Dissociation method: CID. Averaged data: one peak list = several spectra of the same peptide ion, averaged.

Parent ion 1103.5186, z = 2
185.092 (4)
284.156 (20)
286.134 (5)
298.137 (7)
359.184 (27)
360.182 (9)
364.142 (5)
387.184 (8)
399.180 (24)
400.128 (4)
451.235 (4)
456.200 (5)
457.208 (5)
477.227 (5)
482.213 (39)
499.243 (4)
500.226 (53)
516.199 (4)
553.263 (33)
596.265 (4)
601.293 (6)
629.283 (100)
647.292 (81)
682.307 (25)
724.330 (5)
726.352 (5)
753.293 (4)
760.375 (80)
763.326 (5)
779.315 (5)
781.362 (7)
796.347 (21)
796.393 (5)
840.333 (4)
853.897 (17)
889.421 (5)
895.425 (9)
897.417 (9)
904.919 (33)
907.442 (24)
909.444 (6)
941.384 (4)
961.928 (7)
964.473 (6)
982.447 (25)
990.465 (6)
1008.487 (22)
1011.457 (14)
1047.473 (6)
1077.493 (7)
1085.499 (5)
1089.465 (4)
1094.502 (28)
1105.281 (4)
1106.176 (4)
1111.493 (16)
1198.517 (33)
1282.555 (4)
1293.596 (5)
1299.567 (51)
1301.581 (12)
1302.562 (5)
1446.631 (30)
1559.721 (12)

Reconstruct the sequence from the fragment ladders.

Precursor record: m/z 1103.5186 | charge 2+ | neutral mass 2205.023 Da.

Starting from water plus a proton (19.018), the y series reads from the C-terminus:
y? 359.184: +340.166 = an unassigned stretch
y? 553.263: +194.079 = a gap (could be G + H, in either order)
y? 682.307: +129.044 = E
y? 796.347: +114.040 = N
y? 895.425: +99.078 = V
y? 982.447: +87.022 = S
y? 1111.493: +129.046 = E
y? 1198.517: +87.024 = S
y? 1299.567: +101.050 = T
y? 1446.631: +147.064 = F
y? 1559.721: +113.090 = L/I
Mass difference, last y ion to MH+: 646.31 = an unassigned stretch

b-ion ladder, read starting at the N-terminus, from a single proton (1.007):
b2 185.092: +184.085 = a gap (could be P + S, in either order)
b3 284.156: +99.064 = V
b4 399.180: +115.024 = D
b5 500.226: +101.046 = T
b6 647.292: +147.066 = F
b7 760.375: +113.083 = L/I
b8 907.442: +147.067 = F
b9 1008.487: +101.045 = T

Sequence with mass gaps: <184.085>VDTFLFTSESVNE<194.079><340.166>. L is written for L/I.

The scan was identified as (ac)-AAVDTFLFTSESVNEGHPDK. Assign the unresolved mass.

(ac)-AA accounts for the 184.085 gap (calc. 184.085).
GH accounts for the 194.079 gap (calc. 194.080).
PDK accounts for the 340.166 gap (calc. 340.175).
Its calculated mass is 2205.023 Da, and the precursor gives 2205.023.

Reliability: firm
Fragment assignments: b6-H2O (629.283); b6 (647.292); b7 (760.375); b5 (500.226); y12 (1299.567); b5-H2O (482.213); y11 (1198.517); y5 (553.263); y13 (1446.631); prec-H2O(2+) (1094.502); y3 (359.184); y9 (982.447); y6 (682.307); b8 (907.442); b4 (399.180); b9 (1008.487); y7 (796.347); b3 (284.156); y15(2+) (853.897); y10 (1111.493); y18(2+) (1011.457); y14 (1559.721); y3+i (360.182); y8 (895.425); internal AVDT (387.184); b10-H2O (1077.493); y17(2+) (961.928); b9-H2O (990.465); internal DTF (364.142); internal DTFL (477.227); y7-NH3 (779.315); b12-H2O (1293.596); internal AVD (286.134); b8-H2O (889.421); b2 (185.092); y12-NH3 (1282.555)